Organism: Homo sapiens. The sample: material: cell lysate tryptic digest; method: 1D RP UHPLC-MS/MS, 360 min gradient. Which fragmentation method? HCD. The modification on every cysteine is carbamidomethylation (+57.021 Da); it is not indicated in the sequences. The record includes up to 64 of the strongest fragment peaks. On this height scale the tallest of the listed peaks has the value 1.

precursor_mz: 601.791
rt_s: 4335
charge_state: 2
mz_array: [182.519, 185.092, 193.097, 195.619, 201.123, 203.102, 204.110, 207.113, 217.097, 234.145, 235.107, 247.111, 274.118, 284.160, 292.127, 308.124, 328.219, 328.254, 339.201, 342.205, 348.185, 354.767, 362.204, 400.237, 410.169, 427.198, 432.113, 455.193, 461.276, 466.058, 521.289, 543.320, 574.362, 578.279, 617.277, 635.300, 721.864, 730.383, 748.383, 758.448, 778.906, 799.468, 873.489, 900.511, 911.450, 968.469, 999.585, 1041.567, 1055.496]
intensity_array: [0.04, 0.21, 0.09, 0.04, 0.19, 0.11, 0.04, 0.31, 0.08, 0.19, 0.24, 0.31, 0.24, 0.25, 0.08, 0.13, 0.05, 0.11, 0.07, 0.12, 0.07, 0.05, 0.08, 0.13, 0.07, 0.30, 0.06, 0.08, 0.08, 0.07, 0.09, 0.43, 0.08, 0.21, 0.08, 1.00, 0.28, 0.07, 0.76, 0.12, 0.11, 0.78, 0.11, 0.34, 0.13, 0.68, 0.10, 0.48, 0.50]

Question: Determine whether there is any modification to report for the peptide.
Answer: No, there is none to report.

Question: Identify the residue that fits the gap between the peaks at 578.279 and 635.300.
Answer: The gap amounts to 57.021; the matching residue is glycine (G) at residue mass 57.021.

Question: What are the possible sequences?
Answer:
1. FSGYLGTDQSK, firm

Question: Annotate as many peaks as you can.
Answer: a2 207.11, b2-H2O 217.10, y2 234.15, b2 235.11, b3-H2O 274.12, b3 292.13, SGY internal 308.12, y3 362.20, a4 427.20, b4 455.19, y5 578.28, y6 635.30, y7 748.38, y8 911.45, y9 968.47, y10 1055.50

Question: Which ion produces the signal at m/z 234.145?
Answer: m/z 234.145 is identified as y2, representing the last 2 residues (SK), charge 1+.

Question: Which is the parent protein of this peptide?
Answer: S-formylglutathione hydrolase (ESD, P10768), residues 188 to 198.